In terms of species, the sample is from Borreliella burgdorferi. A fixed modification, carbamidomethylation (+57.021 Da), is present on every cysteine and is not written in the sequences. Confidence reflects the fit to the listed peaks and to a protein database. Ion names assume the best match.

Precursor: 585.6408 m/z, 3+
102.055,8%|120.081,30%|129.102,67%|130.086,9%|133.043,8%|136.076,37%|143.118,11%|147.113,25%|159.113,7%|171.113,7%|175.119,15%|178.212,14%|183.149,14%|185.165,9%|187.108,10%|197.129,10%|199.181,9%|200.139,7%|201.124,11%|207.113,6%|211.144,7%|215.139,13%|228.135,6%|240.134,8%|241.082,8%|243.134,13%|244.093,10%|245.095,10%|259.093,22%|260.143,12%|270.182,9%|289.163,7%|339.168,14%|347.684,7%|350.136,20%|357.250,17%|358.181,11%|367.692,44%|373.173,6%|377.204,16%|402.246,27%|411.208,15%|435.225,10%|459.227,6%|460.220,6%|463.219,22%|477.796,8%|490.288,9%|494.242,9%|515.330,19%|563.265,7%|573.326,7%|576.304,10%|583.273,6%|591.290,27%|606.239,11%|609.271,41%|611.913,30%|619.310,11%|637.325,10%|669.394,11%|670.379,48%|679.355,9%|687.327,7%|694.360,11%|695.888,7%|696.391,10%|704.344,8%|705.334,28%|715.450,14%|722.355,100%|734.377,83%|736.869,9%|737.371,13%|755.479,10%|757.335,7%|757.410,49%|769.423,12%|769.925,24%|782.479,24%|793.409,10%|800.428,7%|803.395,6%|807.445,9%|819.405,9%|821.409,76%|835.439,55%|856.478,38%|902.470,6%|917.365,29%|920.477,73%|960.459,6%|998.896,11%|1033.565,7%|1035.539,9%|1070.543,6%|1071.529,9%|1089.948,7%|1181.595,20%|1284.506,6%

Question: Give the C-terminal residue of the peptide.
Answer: K = lysine.

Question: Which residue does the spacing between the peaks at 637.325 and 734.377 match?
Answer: Spacing 97.052 -> proline (P), residue mass 97.053.

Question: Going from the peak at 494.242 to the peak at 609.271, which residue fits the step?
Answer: The match is aspartate (D): gap 115.029, residue mass 115.027.

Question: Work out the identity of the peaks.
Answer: 147.113 y1 | 377.204 y3 | 490.288 y4 | 637.325 y5 | 734.377 y6 | 367.692 y6 2+ | 821.409 y7 | 411.208 y7 2+ | 920.477 y8 | 1033.565 y9 | 260.143 b2 | 494.242 b4 | 609.271 b5 | 722.355 b6 | 835.439 b7 | 129.102 y1-H2O | 130.086 y1-NH3 | 573.326 y5-CH4SO | 619.310 y5-H2O | 670.379 y6-CH4SO | 757.410 y7-CH4SO | 803.395 y7-H2O | 856.478 y8-CH4SO | 902.470 y8-H2O | 704.344 b6-H2O | 705.334 b6-NH3 | 694.360 a6 | 807.445 a7 | 350.136 int(AYD) | 358.181 int(PM(ox)L) | 459.227 int(PM(ox)LT) | 463.219 int(AYDI) | 102.055 imm E | 136.076 imm Y

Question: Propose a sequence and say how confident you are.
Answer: MKAYDIIVSPM(ox)LTEK - 99%

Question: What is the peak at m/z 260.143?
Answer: m/z 260.143 is identified as b2, representing the first 2 residues (MK), charge 1+.

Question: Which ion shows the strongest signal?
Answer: The ion at m/z 722.355 is b6, corresponding to the first 6 residues (MKAYDI), charge 1+.

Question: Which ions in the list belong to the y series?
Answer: y1, y3, y4, y5, y6, y7, y8 and y9.